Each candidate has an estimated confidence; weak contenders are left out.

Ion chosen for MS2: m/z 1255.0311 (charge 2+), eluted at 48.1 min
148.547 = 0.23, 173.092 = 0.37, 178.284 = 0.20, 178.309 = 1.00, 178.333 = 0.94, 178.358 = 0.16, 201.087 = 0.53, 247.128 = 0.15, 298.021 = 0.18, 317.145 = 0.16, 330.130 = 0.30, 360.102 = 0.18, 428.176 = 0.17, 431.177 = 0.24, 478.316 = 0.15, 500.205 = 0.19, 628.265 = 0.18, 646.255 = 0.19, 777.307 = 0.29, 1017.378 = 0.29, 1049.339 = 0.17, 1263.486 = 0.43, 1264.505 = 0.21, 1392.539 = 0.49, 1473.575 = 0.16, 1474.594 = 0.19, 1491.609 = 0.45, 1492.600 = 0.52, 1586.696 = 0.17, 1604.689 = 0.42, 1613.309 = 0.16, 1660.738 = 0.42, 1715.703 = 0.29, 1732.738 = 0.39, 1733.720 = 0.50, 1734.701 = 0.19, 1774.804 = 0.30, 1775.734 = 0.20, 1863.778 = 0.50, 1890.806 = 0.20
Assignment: AEETSQMQLVEREENDEDEDL
Confidence in the match: 0.99
PTMs: none | Bonds covered: 12 of 20 | Termini: one end was not made by the enzyme | Residues the ladder does not order: A1-E2, S5-Q6, R12-E14, D16-E19, D20-L21
Assigned peaks: 201.087 (b2), 1492.600 (y12 M+1), 1863.778 (y15), 1392.539 (y11), 1491.609 (y12), 1263.486 (y10), 1660.738 (b14), 1604.689 (y13), 1732.738 (y14), 173.092 (a2), 330.130 (b3), 1774.804 (b15), 777.307 (b7), 1715.703 (y14-NH3), 431.177 (b4), 646.255 (b6), 1474.594 (y12-NH3), 500.205 (b5-H2O), 360.102 (int. DED), 628.265 (b6-H2O), 1586.696 (y13-H2O), 317.145 (int. TSQ), 1473.575 (y12-H2O), 247.128 (y2)

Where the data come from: Proteins were subjected to digestion with trypsin. Which instrument? Orbitrap Fusion Lumos.